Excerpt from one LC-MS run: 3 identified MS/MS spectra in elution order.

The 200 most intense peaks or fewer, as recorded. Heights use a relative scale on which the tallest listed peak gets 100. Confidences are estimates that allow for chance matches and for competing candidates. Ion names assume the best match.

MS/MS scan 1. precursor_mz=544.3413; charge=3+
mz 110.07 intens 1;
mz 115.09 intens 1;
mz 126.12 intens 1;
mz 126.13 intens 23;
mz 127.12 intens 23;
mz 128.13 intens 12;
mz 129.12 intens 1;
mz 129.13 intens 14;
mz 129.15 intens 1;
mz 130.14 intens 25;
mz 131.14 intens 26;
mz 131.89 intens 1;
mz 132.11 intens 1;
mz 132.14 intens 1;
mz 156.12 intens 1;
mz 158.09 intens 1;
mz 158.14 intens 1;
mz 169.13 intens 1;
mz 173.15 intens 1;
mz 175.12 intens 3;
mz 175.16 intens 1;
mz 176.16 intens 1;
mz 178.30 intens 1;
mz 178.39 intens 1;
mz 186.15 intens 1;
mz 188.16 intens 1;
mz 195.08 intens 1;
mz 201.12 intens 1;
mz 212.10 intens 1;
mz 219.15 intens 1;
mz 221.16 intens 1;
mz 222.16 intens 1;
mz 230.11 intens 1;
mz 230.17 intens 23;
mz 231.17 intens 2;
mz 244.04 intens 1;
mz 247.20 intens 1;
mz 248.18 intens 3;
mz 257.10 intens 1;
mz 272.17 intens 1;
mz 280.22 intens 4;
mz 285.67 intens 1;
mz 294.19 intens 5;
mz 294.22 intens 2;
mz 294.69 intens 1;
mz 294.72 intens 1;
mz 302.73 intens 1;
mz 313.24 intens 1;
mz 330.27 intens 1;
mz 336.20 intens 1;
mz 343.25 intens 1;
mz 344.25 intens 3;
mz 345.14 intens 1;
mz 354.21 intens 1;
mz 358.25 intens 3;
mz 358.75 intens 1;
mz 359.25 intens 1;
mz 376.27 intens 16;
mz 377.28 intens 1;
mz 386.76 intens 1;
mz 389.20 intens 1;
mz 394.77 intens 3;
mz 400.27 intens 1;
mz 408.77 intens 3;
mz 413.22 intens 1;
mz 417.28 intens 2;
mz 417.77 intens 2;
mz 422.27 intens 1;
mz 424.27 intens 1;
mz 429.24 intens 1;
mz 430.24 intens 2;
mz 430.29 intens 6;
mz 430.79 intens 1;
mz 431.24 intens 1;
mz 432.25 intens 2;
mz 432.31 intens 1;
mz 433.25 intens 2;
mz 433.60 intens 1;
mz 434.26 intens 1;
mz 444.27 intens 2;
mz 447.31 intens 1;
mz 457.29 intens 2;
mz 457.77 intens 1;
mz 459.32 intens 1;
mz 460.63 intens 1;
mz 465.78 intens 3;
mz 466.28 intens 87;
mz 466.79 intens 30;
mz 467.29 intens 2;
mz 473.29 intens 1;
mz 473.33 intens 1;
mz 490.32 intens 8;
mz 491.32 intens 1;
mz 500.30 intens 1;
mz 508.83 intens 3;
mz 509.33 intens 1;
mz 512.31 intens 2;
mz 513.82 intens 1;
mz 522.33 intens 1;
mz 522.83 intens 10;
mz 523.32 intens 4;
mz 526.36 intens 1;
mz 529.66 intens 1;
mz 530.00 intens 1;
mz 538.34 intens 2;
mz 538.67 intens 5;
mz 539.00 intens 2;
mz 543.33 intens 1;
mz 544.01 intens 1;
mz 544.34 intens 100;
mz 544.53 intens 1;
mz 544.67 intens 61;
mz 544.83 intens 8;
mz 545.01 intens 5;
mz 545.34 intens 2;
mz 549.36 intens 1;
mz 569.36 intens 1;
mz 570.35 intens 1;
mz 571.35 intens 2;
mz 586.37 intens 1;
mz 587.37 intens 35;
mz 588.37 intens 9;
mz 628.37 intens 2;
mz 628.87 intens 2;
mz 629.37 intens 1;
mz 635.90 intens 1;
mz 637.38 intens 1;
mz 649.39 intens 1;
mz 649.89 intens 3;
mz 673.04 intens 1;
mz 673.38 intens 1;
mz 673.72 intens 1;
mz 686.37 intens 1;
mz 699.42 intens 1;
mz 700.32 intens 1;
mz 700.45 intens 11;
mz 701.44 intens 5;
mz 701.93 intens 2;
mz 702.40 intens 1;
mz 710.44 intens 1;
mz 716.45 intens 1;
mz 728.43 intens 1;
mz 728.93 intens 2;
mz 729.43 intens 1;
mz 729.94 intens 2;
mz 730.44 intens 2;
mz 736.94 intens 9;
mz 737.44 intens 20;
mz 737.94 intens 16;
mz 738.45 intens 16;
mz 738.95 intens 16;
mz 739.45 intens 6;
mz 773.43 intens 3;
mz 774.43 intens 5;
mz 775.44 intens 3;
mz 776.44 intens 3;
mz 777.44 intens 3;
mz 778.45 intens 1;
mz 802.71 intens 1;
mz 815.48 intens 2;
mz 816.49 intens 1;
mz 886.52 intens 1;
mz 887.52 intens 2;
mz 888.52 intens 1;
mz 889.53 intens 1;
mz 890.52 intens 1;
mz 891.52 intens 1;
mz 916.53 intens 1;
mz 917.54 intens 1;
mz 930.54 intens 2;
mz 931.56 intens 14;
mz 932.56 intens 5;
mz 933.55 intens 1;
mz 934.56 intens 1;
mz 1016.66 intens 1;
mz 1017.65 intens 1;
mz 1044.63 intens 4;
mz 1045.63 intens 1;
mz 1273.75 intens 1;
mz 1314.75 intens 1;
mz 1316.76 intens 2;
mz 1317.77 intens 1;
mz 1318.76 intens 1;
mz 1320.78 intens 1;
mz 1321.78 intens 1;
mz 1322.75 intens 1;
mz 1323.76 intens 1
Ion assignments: 376.27: y1; 490.32: y2; 587.37: y3; 294.19: y3^2+; 700.45: y4; 815.48: y5; 916.53: y6; 294.22: b1^2+; 358.25: b2^2+; 408.77: b3^2+; 931.56: b4; 466.28: b4^2+; 522.83: b5^2+; 571.35: b6^2+; 628.37: b7^2+; 473.29: y2-17; 570.35: y3-17; 285.67: y3-17^2+; 457.77: b4-17^2+; 513.82: b5-18^2+; 538.34: parent-18^3+; 538.67: parent-17^3+; 212.10: int(PN); 230.11: int(QT); 345.14: int(QTD); 230.17: tag ion; 126.12: reporter; 126.13: reporter; 127.12: reporter; 128.13: reporter; 129.13: reporter; 130.14: reporter; 131.14: reporter; 132.14: reporter isotope; 231.17: tag ion isotope; 294.69: y3^2+ isotope; 294.72: b1^2+ isotope; 358.75: b2^2+ isotope; 377.28: y1 isotope; 466.79: b4^2+ isotope; 467.29: b4^2+ 2nd isotope; 491.32: y2 isotope; 523.32: b5^2+ isotope; 539.00: parent-17^3+ isotope; 588.37: y3 isotope; 628.87: b7^2+ isotope; 629.37: b7^2+ 2nd isotope; 816.49: y5 isotope; 917.54: y6 isotope; 932.56: b4 isotope
Leading candidate: [TMT6plex]-K[TMT6plex]QTDIPNK[TMT6plex]
Match probability: 0.99
Modified residues: a TMT 6/10/11-plex tag on the N-terminus, a TMT 6/10/11-plex tag on K1 and a TMT 6/10/11-plex tag on K8
Molecular formula: C64[13C]12H130N15[15N]3O20
Monoisotopic mass: 1630.0022 Da
Share of listed intensity explained: 50%
From protein: E3 ubiquitin-protein ligase NEDD4 (Nedd4, P46935)
Organism: Mus musculus
Order not shown by the fragments: none

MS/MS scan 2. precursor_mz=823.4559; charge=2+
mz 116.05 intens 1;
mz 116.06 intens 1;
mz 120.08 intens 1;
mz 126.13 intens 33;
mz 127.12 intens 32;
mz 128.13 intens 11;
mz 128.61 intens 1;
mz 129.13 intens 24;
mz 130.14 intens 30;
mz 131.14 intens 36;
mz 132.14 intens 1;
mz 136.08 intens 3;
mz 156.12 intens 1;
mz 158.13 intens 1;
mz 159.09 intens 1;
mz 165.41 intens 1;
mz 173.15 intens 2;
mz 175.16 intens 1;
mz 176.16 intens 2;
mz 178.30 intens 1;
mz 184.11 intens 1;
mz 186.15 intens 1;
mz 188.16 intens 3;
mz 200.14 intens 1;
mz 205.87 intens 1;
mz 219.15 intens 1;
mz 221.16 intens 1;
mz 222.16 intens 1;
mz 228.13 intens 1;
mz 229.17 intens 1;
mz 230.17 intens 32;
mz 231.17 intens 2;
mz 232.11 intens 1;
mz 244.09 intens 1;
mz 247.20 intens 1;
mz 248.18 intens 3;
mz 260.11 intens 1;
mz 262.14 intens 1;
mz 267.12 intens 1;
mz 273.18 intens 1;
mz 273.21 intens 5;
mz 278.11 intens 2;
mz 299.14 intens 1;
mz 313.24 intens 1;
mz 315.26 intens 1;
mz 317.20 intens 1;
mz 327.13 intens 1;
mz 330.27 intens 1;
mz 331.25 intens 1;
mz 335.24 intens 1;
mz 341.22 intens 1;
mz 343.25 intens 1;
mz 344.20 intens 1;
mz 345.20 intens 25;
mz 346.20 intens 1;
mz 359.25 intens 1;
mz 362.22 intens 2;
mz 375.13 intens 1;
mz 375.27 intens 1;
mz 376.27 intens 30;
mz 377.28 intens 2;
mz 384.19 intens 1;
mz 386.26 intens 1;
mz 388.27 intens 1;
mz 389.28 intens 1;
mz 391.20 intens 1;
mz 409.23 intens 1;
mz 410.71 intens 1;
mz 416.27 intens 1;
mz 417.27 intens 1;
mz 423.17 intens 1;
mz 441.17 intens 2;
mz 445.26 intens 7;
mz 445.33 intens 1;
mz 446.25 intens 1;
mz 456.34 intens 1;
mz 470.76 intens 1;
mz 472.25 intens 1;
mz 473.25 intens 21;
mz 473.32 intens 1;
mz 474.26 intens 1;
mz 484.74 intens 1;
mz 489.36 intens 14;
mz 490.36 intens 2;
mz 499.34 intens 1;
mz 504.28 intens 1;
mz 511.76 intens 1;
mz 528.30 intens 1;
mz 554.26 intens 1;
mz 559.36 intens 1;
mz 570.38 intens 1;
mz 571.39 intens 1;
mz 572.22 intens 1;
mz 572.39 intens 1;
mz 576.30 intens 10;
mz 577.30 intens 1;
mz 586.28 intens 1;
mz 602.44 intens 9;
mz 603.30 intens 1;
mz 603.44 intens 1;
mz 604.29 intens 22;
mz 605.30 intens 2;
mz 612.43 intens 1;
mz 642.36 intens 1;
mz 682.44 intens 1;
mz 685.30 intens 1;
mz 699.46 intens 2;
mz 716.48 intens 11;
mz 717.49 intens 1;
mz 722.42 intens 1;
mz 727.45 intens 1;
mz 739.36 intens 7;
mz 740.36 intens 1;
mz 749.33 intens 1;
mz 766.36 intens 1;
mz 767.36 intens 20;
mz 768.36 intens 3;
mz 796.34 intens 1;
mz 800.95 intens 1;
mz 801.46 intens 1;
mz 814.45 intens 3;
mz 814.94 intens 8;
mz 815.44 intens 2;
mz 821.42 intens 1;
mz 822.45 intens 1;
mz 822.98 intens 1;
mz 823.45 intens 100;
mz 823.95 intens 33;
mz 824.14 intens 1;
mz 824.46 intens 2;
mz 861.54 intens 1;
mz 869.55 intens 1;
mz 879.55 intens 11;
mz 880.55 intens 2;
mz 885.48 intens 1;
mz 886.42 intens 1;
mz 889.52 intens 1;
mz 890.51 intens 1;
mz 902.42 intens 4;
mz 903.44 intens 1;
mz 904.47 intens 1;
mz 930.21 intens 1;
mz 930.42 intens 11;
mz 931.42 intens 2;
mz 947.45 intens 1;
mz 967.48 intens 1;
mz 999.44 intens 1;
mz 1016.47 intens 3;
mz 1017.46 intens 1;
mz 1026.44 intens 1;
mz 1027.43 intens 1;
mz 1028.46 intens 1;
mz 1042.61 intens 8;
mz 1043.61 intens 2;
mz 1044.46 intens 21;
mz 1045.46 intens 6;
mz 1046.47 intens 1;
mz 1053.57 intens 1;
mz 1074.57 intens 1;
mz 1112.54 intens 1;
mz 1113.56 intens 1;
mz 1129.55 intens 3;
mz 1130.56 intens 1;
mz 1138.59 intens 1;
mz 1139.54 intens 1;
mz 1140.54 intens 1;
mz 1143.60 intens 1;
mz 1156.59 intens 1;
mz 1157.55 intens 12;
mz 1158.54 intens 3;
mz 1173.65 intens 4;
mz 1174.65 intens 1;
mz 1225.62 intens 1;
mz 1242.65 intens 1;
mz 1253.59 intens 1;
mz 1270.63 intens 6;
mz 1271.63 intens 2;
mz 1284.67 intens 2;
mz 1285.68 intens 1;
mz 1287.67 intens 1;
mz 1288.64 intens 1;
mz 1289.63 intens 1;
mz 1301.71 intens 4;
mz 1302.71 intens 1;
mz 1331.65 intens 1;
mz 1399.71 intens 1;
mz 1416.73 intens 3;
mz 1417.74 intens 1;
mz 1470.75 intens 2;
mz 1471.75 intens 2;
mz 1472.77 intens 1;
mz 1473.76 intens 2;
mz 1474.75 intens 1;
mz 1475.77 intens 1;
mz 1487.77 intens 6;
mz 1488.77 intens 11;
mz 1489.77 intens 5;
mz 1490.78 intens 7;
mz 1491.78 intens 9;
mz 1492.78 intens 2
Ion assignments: 376.27: y1; 489.36: y2; 602.44: y3; 716.48: y4; 879.55: y5; 1042.61: y6; 1173.65: y7; 1301.71: y8; 345.20: b1; 473.25: b2; 604.29: b3; 767.36: b4; 930.42: b5; 1044.46: b6; 1157.55: b7; 1270.63: b8; 359.25: y1-17; 699.46: y4-17; 1284.67: y8-17; 586.28: b3-18; 1026.44: b6-18; 1027.43: b6-17; 1139.54: b7-18; 317.20: a1; 445.26: a2; 576.30: a3; 739.36: a4; 902.42: a5; 1016.47: a6; 1129.55: a7; 814.45: parent-18^2+; 814.94: parent-17^2+; 823.45: parent^2+; 200.14: int(NL-28); 228.13: int(NL); 232.11: int(QM-28); 260.11: int(QM); 278.11: int(YN); 299.14: int(YY-28); 327.13: int(YY); 341.22: int(NLL); 391.20: int(YNL); 423.17: int(QMY); 441.17: int(YYN); 504.28: int(YNLL); 554.26: int(YYNL); 572.22: int(MYYN); 136.08: Y immonium; 230.17: tag ion; 126.13: reporter; 127.12: reporter; 128.13: reporter; 129.13: reporter; 130.14: reporter; 131.14: reporter; 132.14: reporter isotope; 231.17: tag ion isotope; 346.20: b1 isotope; 377.28: y1 isotope; 474.26: b2 isotope; 490.36: y2 isotope; 577.30: a3 isotope; 603.44: y3 isotope; 605.30: b3 isotope; 717.49: y4 isotope; 740.36: a4 isotope; 768.36: b4 isotope; 815.44: parent-17^2+ isotope; 823.95: parent^2+ isotope; 824.46: parent^2+ 2nd isotope; 880.55: y5 isotope; 931.42: b5 isotope; 1043.61: y6 isotope; 1045.46: b6 isotope; 1046.47: b6 2nd isotope; 1130.56: a7 isotope; 1140.54: b7-18 isotope; 1158.54: b7 isotope; 1174.65: y7 isotope; 1271.63: b8 isotope; 1285.68: y8-17 isotope; 1302.71: y8 isotope
Leading candidate: [TMT6plex]-DQMYYNLLK[TMT6plex]
Match probability: 0.99
Modified residues: a TMT 6/10/11-plex tag on the N-terminus and a TMT 6/10/11-plex tag on K9
Molecular formula: C70[13C]8H122N14[15N]2O20S
Monoisotopic mass: 1644.8951 Da
Share of listed intensity explained: 85%
Order not shown by the fragments: none

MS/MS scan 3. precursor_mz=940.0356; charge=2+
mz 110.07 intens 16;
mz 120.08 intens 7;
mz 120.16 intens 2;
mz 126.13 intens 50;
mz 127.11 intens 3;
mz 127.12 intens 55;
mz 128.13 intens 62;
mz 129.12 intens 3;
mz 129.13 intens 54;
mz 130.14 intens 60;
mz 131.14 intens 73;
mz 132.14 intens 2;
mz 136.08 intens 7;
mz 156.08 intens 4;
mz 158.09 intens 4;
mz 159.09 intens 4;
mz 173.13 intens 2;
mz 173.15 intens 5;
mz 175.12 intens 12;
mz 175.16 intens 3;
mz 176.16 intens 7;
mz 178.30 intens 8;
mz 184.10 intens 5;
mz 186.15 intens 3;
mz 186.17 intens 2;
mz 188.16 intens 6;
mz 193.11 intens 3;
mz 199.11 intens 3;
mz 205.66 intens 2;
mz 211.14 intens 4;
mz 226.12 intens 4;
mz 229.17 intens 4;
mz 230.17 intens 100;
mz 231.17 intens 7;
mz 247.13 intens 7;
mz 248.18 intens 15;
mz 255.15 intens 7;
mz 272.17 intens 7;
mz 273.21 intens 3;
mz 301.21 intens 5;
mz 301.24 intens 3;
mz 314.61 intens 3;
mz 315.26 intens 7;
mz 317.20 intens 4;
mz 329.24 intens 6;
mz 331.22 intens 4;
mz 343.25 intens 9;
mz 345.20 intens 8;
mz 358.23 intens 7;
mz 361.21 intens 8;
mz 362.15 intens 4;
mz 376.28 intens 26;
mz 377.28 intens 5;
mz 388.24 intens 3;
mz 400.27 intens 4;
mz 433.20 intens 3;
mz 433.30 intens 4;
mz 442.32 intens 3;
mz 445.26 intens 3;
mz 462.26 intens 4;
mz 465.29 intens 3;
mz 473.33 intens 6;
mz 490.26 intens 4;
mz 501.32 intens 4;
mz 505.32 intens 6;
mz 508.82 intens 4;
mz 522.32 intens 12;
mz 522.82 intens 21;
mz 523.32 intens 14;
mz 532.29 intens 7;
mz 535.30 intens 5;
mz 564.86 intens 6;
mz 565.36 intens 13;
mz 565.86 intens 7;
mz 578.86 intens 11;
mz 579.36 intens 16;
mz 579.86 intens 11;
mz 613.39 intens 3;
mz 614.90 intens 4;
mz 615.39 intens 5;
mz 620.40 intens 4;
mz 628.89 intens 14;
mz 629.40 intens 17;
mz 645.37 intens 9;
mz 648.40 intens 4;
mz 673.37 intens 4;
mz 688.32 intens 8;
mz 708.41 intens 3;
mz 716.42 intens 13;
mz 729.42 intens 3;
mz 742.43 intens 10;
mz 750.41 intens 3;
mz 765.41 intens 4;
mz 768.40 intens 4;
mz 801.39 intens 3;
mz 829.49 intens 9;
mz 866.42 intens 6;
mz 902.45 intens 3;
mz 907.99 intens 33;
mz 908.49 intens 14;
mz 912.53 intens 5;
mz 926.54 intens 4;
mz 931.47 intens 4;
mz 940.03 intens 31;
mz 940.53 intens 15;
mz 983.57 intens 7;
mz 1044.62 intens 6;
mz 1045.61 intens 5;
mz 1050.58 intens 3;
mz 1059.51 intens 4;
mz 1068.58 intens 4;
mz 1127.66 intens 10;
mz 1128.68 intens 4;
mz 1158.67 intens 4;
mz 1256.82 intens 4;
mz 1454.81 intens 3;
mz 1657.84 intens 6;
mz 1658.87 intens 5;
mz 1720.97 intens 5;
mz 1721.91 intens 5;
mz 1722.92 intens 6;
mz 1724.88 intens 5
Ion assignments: 376.28: y1; 505.32: y2; 765.41: y4; 1050.58: y7; 358.23: b2; 445.26: b3; 532.29: b4; 645.37: b5; 716.42: b6; 829.49: b7; 912.53: b8-18; 983.57: b9-18; 940.03: parent^2+; 230.17: tag ion; 126.13: reporter; 127.12: reporter; 128.13: reporter; 129.13: reporter; 130.14: reporter; 131.14: reporter; 132.14: reporter isotope; 231.17: tag ion isotope; 377.28: y1 isotope; 940.53: parent^2+ isotope
Leading candidate: [TMT6plex]-GASSIAITALMEEK[TMT6plex]
Match probability: 0.90
Modified residues: a TMT 6/10/11-plex tag on the N-terminus and a TMT 6/10/11-plex tag on K14
Molecular formula: C76[13C]8H145N17[15N]2O26S
Monoisotopic mass: 1878.0538 Da
Share of listed intensity explained: 50%
From protein: E3 ubiquitin-protein ligase RBBP6 (Rbbp6, P97868)
Organism: Mus musculus
Order not shown by the fragments: G1-A2, T8-L10, M11-E12

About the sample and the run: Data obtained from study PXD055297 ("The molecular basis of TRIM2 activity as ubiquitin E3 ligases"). Organisms in this study: Homo sapiens and Mus musculus. Sample conditions: method: TMT isobaric labelling, high pH reversed-phase fractionation, nanoLC-MS/MS DDA; fraction: fraction 3. Proteolysis: trypsin. Precursors were fragmented using HCD.